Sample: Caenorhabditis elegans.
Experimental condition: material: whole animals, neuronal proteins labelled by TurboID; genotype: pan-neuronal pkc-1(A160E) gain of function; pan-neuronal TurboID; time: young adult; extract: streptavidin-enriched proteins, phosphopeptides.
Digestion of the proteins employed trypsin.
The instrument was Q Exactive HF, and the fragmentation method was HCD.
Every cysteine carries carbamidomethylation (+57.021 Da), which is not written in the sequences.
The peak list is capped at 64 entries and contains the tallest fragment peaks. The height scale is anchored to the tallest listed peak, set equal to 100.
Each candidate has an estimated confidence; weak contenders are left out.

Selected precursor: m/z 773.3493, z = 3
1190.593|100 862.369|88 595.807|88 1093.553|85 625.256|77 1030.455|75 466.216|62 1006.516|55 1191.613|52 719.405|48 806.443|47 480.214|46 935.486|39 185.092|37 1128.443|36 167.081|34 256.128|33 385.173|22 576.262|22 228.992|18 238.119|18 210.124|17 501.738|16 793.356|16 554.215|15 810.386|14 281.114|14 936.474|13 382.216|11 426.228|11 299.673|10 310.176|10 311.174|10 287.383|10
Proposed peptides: {"VDSHDAPAS[Phospho]PAPSAESPIQAYK": "99%"}
Modifications: phosphorylation on S9 | Calculated monoisotopic mass: 2317.0264 Da | Precursor error: -0.1 ppm | Matched intensity: 78% | Bonds covered: 10 of 21 | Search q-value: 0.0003 | From protein: AO13 ankyrin (unc-44, Q17343) | Protein positions: 4340-4361 | Protein's organism: Caenorhabditis elegans
Peak identities:
1190.593|100 [y11] 862.369|88 [b9-H3PO4] 595.807|88 [y11^2] 1093.553|85 [y10] 625.256|77 [b6] 1030.455|75 [b11-H3PO4] 466.216|62 [?] 1006.516|55 [y9] 1191.613|52 [?] 719.405|48 [y6] 806.443|47 [y7] 480.214|46 [b10-H3PO4^2] 935.486|39 [y8] 185.092|37 [int PS] 1128.443|36 [b11] 167.081|34 [int PS-H2O] 256.128|33 [int APS] 385.173|22 [int PSAE] 576.262|22 [?] 228.992|18 [?] 238.119|18 [int APS-H2O] 210.124|17 [?] 501.738|16 [?] 793.356|16 [b8] 554.215|15 [b5] 810.386|14 [?] 281.114|14 [?] 936.474|13 [?] 382.216|11 [?] 426.228|11 [?] 299.673|10 [?] 310.176|10 [y2] 311.174|10 [?] 287.383|10 [?]